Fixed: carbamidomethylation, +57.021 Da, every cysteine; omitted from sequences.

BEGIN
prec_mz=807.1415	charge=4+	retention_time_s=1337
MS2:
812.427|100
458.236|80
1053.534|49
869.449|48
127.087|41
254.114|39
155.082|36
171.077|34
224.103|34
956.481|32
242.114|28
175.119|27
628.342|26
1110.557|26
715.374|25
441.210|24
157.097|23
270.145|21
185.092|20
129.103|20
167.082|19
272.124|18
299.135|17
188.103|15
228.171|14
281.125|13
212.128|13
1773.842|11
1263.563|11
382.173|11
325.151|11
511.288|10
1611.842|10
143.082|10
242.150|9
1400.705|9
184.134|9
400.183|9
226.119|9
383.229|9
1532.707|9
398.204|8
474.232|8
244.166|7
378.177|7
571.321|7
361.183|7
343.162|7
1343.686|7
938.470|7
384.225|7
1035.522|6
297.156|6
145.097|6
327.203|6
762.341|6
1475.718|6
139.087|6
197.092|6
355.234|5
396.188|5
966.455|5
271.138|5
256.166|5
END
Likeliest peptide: GPSGPP(ox)GPDGNKGEP(ox)GVLGAP(ox)GTAGPSGPSGLPGER [more likely than not]
Observed mass: 3224.537 Da
Annotated peaks: {"a2": 127.087, "internal GV-CO": 129.103, "internal P(ox)G-CO": 143.082, "b2": 155.082, "internal GV": 157.097, "internal PS-H2O": 167.082, "internal P(ox)G": 171.077, "y1": 175.119, "internal PS": 185.092, "b3-H2O": 224.103, "internal AGP": 226.119, "b3": 242.114, "internal LGA": 242.150, "internal P(ox)GT-H2O": 254.114, "internal P(ox)GV": 270.145, "a4": 271.138, "internal P(ox)GT": 272.124, "b4-H2O": 281.125, "b4": 299.135, "internal GPP(ox)G": 325.151, "internal GVLG": 327.203, "internal AP(ox)GT": 343.162, "y3": 361.183, "b5-H2O": 378.177, "internal P(ox)GVL": 383.229, "b5": 396.188, "y8-NH3^2+": 398.204, "internal P(ox)GTAG": 400.183, "y4-NH3": 441.210, "y4": 458.236, "internal P(ox)GVLGA": 511.288, "y5": 571.321, "y6": 628.342, "y7": 715.374, "y8": 812.427, "y9": 869.449, "y10-H2O": 938.470, "y10": 956.481, "y11-H2O": 1035.522, "y11": 1053.534, "y12": 1110.557, "b14": 1263.563, "b17": 1532.707, "b20": 1773.842}

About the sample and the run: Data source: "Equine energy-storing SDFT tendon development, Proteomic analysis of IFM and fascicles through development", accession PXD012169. Source organism: Equus caballus. Sample details: material: superficial digital flexor tendon fascicles; time: 0 days (not weight-bearing). Proteolysis: trypsin. The mass spectrometer used for acquisition was Q Exactive.